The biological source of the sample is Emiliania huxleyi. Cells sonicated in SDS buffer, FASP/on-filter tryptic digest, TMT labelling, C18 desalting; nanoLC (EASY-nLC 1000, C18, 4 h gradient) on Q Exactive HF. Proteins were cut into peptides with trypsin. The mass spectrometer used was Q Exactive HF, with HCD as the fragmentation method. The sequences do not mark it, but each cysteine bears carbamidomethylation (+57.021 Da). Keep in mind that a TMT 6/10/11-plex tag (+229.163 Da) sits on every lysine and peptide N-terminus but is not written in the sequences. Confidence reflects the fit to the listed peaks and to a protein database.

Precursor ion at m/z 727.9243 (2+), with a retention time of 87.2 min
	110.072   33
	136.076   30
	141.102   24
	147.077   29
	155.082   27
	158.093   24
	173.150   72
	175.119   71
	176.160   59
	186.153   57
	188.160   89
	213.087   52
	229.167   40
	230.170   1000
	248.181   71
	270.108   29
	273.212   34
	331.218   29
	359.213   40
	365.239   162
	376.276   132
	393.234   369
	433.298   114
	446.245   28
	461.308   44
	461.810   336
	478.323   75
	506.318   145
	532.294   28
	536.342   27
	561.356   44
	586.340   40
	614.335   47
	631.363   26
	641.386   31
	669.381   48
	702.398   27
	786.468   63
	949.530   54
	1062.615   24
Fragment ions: 376.276 y1, 433.298 y2, 561.356 y3, 786.468 y6, 949.530 y7, 1062.615 y8, 393.234 b1, 506.318 b2, 669.381 b3, 365.239 a1, 478.323 a2, 641.386 a3, 136.076 immonium Y, 230.170 whole tag
Top candidate: YIYGPAQGK
Confidence: high
Explained intensity: 62%
Backbone bonds with an ion: 6 of 8
Specificity: one end was not made by the enzyme
Order taken from the database: G4-A6